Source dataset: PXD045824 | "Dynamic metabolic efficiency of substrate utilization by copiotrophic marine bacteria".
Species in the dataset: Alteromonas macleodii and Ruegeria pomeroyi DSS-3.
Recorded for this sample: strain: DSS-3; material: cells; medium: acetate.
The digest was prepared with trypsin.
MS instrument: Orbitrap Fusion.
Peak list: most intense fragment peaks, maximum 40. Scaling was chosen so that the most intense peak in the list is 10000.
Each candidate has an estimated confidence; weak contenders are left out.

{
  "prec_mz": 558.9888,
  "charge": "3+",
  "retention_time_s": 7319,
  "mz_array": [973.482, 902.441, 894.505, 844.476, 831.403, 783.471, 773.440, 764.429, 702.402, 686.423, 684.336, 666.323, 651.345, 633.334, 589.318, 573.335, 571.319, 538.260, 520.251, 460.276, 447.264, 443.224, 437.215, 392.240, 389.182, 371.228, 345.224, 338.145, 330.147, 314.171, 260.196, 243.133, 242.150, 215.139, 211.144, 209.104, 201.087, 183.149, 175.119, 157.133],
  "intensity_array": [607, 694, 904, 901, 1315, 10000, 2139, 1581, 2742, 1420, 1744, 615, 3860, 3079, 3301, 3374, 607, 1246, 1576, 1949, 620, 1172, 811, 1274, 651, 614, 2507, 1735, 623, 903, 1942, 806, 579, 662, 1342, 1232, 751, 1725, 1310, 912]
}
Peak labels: 175.119 -> y1, 209.104 -> b2, 215.139 -> int TL, 242.150 -> int LQ, 338.145 -> b3, 345.224 -> y3, 392.240 -> y7(2+), 437.215 -> b4, 443.224 -> y4-NH3, 447.264 -> y8-H2O(2+), 520.251 -> b5-H2O, 538.260 -> b5, 573.335 -> y5, 633.334 -> b6-H2O, 651.345 -> b6, 686.423 -> y6, 764.429 -> b7, 783.471 -> y7, 894.505 -> y8-NH3
Shortlist:
* AHEVTLLQPLLDAVR (prob. 0.99)
Modified residues: none; Formula: C75H127N21O22; Mass error: -1.1 ppm; Share of listed intensity explained: 59%; Backbone bonds with an ion: 11 of 14; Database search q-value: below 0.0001; Observed mass: 1673.945 Da; Order not shown by the fragments: A1-H2, L11-D12, A13-V14
Probably mixed in: IPMTPSGFAALEAELK, charge 3, m/z 558.96; its peaks: 211.144 -> b2, 260.196 -> y2, 460.276 -> y4, 589.318 -> y5, 684.336 -> b7, 702.402 -> y6, 773.440 -> y7, 831.403 -> b8, 844.476 -> y8, 902.441 -> b9, 973.482 -> b10